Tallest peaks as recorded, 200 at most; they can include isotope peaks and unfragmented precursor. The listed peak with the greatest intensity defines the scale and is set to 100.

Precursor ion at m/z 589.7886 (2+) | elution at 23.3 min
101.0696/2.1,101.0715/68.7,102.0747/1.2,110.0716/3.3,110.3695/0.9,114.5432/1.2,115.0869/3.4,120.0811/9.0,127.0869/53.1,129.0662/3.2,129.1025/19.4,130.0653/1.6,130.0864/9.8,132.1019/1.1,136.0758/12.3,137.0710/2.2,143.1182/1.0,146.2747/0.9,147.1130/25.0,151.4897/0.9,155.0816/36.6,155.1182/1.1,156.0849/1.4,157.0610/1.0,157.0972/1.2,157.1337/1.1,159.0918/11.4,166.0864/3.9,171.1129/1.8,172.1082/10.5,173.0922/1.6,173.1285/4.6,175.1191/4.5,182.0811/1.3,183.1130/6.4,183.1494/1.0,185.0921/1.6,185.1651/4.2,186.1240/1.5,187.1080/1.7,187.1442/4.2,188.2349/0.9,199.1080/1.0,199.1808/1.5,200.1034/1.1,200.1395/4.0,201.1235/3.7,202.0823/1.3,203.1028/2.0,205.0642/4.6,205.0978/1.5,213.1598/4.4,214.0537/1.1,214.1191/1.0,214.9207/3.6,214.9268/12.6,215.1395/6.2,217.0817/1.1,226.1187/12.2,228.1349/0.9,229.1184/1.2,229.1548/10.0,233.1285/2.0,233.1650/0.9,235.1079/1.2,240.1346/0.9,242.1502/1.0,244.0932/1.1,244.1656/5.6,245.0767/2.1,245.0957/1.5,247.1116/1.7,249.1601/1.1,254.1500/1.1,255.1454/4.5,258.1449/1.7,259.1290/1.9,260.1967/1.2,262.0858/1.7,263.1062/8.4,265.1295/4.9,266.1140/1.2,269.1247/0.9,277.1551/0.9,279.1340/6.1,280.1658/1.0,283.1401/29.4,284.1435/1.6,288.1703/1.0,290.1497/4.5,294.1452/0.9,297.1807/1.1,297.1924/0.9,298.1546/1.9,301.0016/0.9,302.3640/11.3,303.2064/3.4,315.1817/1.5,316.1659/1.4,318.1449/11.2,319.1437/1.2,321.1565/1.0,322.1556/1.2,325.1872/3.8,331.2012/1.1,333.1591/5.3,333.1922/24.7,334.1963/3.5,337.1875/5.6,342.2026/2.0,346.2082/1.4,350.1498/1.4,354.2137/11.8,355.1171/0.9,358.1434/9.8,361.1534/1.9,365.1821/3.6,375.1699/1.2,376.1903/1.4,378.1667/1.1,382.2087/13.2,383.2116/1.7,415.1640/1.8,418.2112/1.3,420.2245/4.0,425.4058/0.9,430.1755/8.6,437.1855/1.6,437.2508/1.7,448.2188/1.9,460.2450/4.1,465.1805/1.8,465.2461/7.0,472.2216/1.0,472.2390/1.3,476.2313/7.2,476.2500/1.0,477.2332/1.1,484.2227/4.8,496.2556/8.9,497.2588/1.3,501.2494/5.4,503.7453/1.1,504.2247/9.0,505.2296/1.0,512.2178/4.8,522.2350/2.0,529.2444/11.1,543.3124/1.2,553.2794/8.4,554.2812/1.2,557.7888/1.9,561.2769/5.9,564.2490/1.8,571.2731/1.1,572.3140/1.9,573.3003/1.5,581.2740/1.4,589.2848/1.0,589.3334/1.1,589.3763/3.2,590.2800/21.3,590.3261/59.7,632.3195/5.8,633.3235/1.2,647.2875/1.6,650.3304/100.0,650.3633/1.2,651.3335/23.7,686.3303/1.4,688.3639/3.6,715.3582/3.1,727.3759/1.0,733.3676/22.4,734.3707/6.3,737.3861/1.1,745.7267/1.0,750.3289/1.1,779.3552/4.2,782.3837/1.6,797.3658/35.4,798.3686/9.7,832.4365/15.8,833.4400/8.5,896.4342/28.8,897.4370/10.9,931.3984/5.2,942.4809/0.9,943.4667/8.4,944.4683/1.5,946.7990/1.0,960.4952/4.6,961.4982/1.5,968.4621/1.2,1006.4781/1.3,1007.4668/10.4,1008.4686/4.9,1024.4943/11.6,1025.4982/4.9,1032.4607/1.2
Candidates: {"GPQVM(+15.99)PGYWK": 0.99}
PTMs: oxidation on M5 | Chemical formula: C55H79N13O14S | Calculated monoisotopic mass: 1177.5590 Da | Error: +3.1 ppm | Intensity explained: 64% | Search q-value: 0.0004 | Precursor neutral mass: 1177.563 Da | Residues the ladder does not order: none
Fragment matches: 101.0715 immonium Q; 102.0747 immonium Q isotope; 127.0869 a2; 129.1025 y1-H2O; 130.0864 y1-NH3; 136.0758 immonium Y; 137.0710 b2-H2O; 147.1130 y1; 155.0816 b2; 156.0849 b2 isotope; 159.0918 immonium W; 200.1395 internal-QV-CO; 226.1187 internal-PQ; 228.1349 internal-QV; 245.0957 internal-M(+15.99)P; 247.1116 internal-VM(+15.99); 255.1454 a3; 265.1295 b3-H2O; 266.1140 b3-NH3; 283.1401 b3; 284.1435 b3 isotope; 315.1817 y2-H2O; 316.1659 y2-NH3; 318.1449 internal-PGY; 322.1556 internal-YW-CO; 325.1872 internal-PQV; 333.1922 y2; 334.1963 y2 isotope; 350.1498 internal-YW; 354.2137 a4; 365.1821 b4-NH3; 375.1699 internal-QVM(+15.99); 382.2087 b4; 383.2116 b4 isotope; 465.1805 internal-M(+15.99)PGY; 465.2461 b5-CH4SO; 472.2216 internal-PQVM(+15.99); 496.2556 y3; 497.2588 y3 isotope; 501.2494 a5; 504.2247 internal-PGYW; 505.2296 internal-PGYW isotope; 512.2178 b5-NH3; 529.2444 b5; 553.2794 y4; 554.2812 y4 isotope; 557.7888 prec-CH4SO++; 561.2769 y9++; 581.2740 prec-NH3++; 650.3304 y5; 651.3335 y5 isotope; 733.3676 y6-CH4SO; 734.3707 y6-CH4SO isotope; 782.3837 b8-CH4SO; 797.3658 y6; 798.3686 y6 isotope; 832.4365 y7-CH4SO; 833.4400 y7-CH4SO isotope; 896.4342 y7; 897.4370 y7 isotope; 960.4952 y8-CH4SO; 961.4982 y8-CH4SO isotope; 968.4621 b9-CH4SO; 1007.4668 y8-NH3; 1008.4686 y8-NH3 isotope; 1024.4943 y8; 1025.4982 y8 isotope; 1032.4607 b9

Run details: Species: Legionella pneumophila. The peptides come from proteins digested with trypsin. Run on Q Exactive, fragmented with HCD.